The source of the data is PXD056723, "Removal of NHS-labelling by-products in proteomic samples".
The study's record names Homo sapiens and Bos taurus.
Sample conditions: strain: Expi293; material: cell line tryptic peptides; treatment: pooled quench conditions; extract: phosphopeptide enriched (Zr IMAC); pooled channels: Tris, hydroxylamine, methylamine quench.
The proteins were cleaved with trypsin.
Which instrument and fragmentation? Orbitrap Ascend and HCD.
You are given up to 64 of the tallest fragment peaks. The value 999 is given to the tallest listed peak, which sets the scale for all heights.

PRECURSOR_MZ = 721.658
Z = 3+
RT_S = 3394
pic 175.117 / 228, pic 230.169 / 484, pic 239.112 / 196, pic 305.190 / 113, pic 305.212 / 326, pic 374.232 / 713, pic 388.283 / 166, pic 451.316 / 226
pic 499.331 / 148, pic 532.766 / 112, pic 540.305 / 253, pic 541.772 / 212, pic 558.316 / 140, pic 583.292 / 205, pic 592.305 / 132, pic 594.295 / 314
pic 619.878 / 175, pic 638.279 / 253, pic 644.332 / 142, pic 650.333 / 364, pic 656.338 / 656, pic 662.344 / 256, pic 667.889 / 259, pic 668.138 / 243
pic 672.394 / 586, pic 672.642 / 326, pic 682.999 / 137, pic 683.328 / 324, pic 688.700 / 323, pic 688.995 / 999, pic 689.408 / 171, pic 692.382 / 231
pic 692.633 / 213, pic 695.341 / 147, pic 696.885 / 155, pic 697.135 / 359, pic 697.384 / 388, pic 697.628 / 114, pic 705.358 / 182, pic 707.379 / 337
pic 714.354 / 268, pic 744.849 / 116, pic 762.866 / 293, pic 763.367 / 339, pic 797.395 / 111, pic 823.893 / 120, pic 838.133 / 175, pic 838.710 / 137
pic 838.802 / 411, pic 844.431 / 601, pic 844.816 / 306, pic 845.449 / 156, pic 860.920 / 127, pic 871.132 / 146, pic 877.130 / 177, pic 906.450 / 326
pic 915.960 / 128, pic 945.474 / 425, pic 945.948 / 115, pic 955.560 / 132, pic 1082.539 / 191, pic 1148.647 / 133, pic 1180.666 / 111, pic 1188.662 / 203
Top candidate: (+304.21)-S(+79.97)PSPFT(+79.97)HTHLAQGYR
Est. probability: 65%
Runners-up: (+304.21)-S(+79.97)PS(+79.97)PFTHTHLAQGYR [35%]
Source protein: Breast cancer type 1 susceptibility protein (BRCA1, P38398)
Residues: 1189-1203
Species: Homo sapiens
Peak annotations for the first candidate: 175.117 y1+, 305.212 tag ion, 532.766 y9-H2O++, 541.772 y9++, 558.316 b3-H3PO4+, 583.292 y10-H3PO4++, 594.295 y5+, 638.279 b3-H2O+, 688.995 precursor-H3PO4+++, 705.358 y12-H3PO4++, 707.379 y6+, 797.395 y14-H3PO4++, 844.431 y7+, 945.474 y8+, 945.948 b14-H3PO4++, 1082.539 y9+